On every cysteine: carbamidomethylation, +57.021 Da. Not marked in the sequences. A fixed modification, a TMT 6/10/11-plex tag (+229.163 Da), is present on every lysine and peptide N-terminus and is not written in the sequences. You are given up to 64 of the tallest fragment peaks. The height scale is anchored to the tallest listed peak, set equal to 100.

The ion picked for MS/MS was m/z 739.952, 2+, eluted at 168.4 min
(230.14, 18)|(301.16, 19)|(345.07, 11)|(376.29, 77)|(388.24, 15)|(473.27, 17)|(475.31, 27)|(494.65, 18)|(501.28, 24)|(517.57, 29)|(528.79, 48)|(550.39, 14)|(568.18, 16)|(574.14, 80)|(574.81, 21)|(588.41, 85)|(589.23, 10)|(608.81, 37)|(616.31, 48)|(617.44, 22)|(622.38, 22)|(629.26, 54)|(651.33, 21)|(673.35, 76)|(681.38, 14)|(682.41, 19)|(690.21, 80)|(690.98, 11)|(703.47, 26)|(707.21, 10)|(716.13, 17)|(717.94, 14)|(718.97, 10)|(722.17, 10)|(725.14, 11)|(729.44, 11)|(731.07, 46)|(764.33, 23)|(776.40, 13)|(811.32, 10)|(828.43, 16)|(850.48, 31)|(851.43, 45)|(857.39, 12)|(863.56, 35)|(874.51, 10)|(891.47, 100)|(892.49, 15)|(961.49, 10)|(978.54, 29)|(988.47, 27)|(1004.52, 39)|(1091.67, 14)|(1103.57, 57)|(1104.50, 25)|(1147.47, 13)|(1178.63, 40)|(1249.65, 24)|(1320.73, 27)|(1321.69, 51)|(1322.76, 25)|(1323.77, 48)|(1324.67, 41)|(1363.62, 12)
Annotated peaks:
301.16  b1
376.29  y1
388.24  b2
473.27  a3
475.31  y2
501.28  b3
588.41  y3
589.23  y3 M+1
629.26  b4
703.47  y4
731.07  prec-H2O^2
776.40  b5
850.48  y5
874.51  b6-NH3
891.47  b6
892.49  b6 M+1
961.49  y6-NH3
978.54  y6
1004.52  b7
1091.67  y7
1103.57  b8
1104.50  b8 M+1
1178.63  y8
Proposed peptides:
  ASLQFDLVK, 0.99
Modifications: only the fixed ones
Molecular formula: C63[13C]8H117N13[15N]2O18
Calculated mass: 1477.8910 Da
Bond coverage: 8 of 8
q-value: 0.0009
Organism: Mus musculus
Neutral mass: 1477.889 Da

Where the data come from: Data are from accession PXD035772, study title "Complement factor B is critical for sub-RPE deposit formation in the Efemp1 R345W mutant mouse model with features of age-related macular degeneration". Origin (species): Mus musculus. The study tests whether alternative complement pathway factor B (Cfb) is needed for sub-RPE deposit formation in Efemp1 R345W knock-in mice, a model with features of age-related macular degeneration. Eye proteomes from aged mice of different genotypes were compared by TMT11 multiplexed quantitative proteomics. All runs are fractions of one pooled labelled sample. Digest: trypsin. The mass spectrometer used was Orbitrap Fusion Lumos, with CID as the fragmentation method. Fragments were measured at unit resolution, so match them within 0.5 m/z.